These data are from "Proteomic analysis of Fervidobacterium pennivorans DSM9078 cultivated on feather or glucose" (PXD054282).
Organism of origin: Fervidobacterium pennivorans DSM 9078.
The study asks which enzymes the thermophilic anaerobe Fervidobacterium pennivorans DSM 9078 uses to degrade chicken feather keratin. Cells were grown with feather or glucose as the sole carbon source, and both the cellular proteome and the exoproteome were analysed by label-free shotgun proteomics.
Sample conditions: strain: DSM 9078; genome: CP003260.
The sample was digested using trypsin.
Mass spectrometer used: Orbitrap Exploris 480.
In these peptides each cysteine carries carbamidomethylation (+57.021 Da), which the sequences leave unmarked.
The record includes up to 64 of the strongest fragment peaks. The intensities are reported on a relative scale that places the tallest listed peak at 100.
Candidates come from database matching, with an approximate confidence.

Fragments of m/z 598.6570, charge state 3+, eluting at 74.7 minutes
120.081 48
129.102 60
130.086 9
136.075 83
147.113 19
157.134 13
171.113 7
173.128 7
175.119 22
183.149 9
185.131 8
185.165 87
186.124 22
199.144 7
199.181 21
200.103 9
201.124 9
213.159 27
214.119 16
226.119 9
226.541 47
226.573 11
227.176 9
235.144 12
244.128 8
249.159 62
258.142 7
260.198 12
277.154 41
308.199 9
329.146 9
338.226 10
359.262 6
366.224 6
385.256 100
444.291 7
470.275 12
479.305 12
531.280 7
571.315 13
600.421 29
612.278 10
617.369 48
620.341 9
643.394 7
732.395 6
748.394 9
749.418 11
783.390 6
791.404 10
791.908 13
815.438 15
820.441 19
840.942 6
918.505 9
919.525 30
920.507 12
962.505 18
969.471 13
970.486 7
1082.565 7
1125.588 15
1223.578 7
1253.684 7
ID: IVNVDKYFGDFHVLK (near certain)
Modifications: none; Precursor error: -1.1 ppm; Intensity explained: 38%; Cleavages seen: 10 of 14; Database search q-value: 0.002; Order taken from the database: N3-D5, G9-D10, F11-H12
Interpreted peaks: 120.08 imm(F), 129.10 y1-H2O, 130.09 y1-NH3, 136.08 imm(Y), 147.11 y1, 185.17 a2, 213.16 b2, 260.20 y2, 329.15 int. NVD, 359.26 y3, 479.31 y4-NH3, 643.39 y5, 791.40 y13^2, 791.91 y13^2 iso1, 815.44 y7, 840.94 y14^2, 962.51 y8, 1125.59 y9, 1253.68 y10